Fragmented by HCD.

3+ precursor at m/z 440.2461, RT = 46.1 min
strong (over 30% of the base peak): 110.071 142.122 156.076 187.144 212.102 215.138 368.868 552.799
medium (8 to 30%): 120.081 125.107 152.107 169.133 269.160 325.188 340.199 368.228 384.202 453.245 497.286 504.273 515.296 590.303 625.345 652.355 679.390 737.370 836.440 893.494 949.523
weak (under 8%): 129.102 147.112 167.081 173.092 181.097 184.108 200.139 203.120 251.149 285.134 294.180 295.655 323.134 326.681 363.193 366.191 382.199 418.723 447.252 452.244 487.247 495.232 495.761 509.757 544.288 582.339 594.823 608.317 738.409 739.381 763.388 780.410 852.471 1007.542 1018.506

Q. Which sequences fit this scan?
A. {"LTPNLQHFVLH": "confident"}

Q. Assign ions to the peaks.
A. imm H = 110.071, imm F = 120.081, y1 = 156.076, internal PN-28 = 184.108, a2 = 187.144, internal PN = 212.102, b2 = 215.138, y2-18 = 251.149, y2 = 269.160, internal HF = 285.134, b3-18 = 294.180, internal PNL = 325.188, y5^2 = 326.681, y3 = 368.228, y9^3 = 368.868, y6-17^2 = 382.199, internal HFV = 384.202, y7^2 = 447.252, internal PNLQ = 453.245, y8-17^2 = 495.761, y4-18 = 497.286, y8^2 = 504.273, y4 = 515.296, y9-17^2 = 544.288, y9^2 = 552.799, internal PNLQH = 590.303, y5 = 652.355, internal PNLQHF = 737.370, y6-17 = 763.388, y6 = 780.410, y7 = 893.494, y8 = 1007.542